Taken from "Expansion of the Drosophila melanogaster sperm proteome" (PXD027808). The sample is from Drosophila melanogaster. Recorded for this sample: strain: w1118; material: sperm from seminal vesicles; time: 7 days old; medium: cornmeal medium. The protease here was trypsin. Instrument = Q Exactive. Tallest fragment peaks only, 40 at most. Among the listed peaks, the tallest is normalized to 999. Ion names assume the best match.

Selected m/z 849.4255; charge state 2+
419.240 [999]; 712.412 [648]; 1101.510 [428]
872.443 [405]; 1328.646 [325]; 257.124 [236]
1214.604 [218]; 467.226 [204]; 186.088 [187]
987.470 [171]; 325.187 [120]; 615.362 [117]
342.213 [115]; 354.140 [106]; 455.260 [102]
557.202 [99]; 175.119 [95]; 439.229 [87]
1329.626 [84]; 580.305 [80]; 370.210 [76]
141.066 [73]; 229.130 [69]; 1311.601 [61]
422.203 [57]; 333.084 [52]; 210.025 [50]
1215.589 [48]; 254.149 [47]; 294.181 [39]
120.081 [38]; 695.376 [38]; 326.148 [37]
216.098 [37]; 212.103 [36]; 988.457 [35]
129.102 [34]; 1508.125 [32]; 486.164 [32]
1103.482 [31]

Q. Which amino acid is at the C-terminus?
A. Arginine, i.e. R.

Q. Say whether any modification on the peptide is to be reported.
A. The answer is yes: carbamidomethylation on C10.

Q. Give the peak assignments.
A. F immonium 120.081, y1 175.119, b3 186.088, a4 229.130, b4 257.124, internal PPV 294.181, a5 342.213, b5 370.210, y3 419.240, internal LNLN 455.260, b6-NH3 467.226, b7-NH3 580.305, y5 615.362, y6 712.412, y7 872.443, y8 987.470, y9 1101.510, y10 1214.604, y11-NH3 1311.601, y11 1328.646

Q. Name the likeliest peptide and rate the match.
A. GGAALNLNDC(+57.02)PPVPFR
How sure: 99%

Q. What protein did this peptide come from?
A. Male fertility factor kl3 (kl-3, A8Y5B7), residues 3884 to 3899.

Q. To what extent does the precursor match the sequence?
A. The theoretical m/z is 849.4250, which gives an error of +0.5 ppm.

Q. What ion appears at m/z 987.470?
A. At m/z 987.470 the ion is y8, which denotes the last 8 residues (DCPPVPFR), charge 1+.

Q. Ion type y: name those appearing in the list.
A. y1, y3, y5, y6, y7, y8, y9, y10 and y11.